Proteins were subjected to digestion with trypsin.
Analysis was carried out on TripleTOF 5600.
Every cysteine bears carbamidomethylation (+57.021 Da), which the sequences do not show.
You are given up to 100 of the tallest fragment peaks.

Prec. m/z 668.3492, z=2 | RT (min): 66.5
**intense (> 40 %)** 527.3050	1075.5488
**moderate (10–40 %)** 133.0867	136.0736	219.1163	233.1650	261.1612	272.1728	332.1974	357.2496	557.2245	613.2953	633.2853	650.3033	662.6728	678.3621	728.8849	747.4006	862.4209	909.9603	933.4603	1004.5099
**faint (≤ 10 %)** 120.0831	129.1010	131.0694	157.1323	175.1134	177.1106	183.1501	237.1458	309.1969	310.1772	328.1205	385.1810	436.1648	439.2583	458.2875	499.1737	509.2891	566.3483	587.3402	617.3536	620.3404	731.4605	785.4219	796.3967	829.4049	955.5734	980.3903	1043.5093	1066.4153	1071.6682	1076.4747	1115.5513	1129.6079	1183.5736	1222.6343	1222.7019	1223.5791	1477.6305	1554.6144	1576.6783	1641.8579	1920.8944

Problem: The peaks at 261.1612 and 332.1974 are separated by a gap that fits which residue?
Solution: The two peaks differ by 71.0362; this matches alanine (A), residue mass 71.0371.

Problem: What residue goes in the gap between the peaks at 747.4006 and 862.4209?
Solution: The spacing of 115.0203 matches aspartate (D), whose residue mass is 115.0269.

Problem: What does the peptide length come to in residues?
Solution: 13 amino acid residues.

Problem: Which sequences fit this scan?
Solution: IFAAADGFGEPLK (prob. 99%)

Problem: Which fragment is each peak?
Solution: 120.0831: imm F, 129.1010: y1-H2O, 233.1650: a2, 261.1612: b2, 332.1974: b3, 357.2496: y3, 747.4006: y7, 862.4209: y8, 933.4603: y9, 1004.5099: y10, 1075.5488: y11, 1222.6343: y12